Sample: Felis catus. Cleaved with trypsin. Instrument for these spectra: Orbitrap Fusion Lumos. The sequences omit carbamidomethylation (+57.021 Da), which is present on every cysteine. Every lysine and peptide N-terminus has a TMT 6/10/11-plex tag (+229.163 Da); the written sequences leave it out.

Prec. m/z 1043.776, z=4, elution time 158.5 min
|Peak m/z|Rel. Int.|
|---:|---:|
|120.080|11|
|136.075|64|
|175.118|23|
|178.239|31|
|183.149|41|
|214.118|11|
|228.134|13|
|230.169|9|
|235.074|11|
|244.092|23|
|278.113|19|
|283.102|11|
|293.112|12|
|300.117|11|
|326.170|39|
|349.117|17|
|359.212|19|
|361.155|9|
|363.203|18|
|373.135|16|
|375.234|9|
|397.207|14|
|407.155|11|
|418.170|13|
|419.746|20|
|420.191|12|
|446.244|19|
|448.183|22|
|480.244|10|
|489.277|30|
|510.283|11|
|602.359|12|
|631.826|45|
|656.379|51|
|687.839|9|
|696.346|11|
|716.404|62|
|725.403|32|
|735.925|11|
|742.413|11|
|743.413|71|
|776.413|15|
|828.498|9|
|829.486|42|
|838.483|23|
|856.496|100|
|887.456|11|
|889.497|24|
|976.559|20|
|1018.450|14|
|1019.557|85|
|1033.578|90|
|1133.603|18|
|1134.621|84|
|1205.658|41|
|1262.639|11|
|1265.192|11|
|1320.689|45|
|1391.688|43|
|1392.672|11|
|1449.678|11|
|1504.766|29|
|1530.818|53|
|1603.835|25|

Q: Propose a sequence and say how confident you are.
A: ESPLSLYNEELVSM(ox)NVQGNYEPIDATGFININSLR, near certain

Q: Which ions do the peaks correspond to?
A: 856.496: b6, 1033.578: y9, 1019.557: b7, 1134.621: y10, 743.413: b5, 136.075: imm. Y, 716.404: y6, 1530.818: y14, 656.379: b4, 1320.689: y12, 1391.688: b10, 829.486: y7, 1205.658: y11, 326.170: int PID, 725.403: b5-H2O, 489.277: y4, 1504.766: b11, 1603.835: b12, 244.092: int NE, 838.483: b6-H2O, 175.118: y1, 448.183: int VSM(ox)N, 976.559: y8, 278.113: int YN, 359.212: b1, 446.244: b2, 1133.603: b8, 349.117: int SM(ox)N, 373.135: int NEE, 397.207: int PIDA, 228.134: int VQ, 602.359: y5, 293.112: int YE, 120.080: imm. F, 1262.639: b9, 407.155: int YNE, 214.118: int NV, 235.074: int SM(ox), 361.155: int M(ox)NV, 828.498: a6, 375.234: y3, 230.169: intact tag

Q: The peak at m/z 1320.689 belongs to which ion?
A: Ion: y12. m/z: 1320.689. Corresponds to the last 12 residues (DATGFININSLR), charge 1+.

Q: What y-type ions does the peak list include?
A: y1, y3, y4, y5, y6, y7, y8, y9, y10, y11, y12 and y14.